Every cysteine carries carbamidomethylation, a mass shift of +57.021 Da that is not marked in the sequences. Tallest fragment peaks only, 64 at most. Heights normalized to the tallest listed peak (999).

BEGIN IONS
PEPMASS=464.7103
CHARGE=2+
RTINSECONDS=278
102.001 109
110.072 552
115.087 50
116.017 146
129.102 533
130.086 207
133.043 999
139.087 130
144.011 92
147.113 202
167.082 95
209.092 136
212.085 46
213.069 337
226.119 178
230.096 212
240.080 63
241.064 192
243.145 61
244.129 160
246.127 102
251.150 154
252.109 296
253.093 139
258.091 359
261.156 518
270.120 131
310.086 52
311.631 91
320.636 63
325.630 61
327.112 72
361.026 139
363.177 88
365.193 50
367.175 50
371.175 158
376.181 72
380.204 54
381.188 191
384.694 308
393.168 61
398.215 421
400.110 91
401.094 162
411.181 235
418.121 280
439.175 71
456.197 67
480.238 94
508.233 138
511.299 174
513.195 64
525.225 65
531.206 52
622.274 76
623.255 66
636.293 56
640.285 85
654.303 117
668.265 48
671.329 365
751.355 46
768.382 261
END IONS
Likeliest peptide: CPCIHNK (99%)
Mods: only the fixed ones
Elemental formula: C37H61N13O11S2
Calculated monoisotopic mass: 927.4055 Da
Intensity explained: 72%
Bond coverage: 6 of 6
Neutral mass: 927.406 Da
Order not shown by the fragments: none
Peaks accounted for: 133.043 a1, 110.072 Imm-H, 129.102 y1-H2O, 261.156 y2, 398.215 y3, 671.329 y5, 258.091 b2, 384.694 y6 2+, 252.109 HN internal, 418.121 b3, 768.382 y6, 411.181 CIH internal, 230.096 a2, 130.086 y1-NH3, 147.113 y1, 381.188 y3-NH3, 511.299 y4, 244.129 y2-NH3, 371.175 PCI internal, 251.150 IH internal, 508.233 PCIH internal, 654.303 y5-NH3, 400.110 b3-H2O, 622.274 PCIHN internal, 376.181 y6-NH3 2+, 456.197 prec-NH3 2+, 525.225 CIHN internal, 513.195 b4-H2O, 240.080 b2-H2O, 325.630 b5-H2O 2+, 243.145 y2-H2O, 380.204 y3-H2O, 531.206 b4, 365.193 IHN internal, 668.265 b5, 751.355 y6-NH3

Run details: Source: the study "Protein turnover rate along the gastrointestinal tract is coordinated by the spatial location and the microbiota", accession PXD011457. Sample: Mus musculus. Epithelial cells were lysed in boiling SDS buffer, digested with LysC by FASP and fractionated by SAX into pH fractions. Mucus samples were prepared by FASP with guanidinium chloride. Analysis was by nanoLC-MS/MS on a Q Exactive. Experimental condition: treatment: germ-free. Fragmentation | HCD.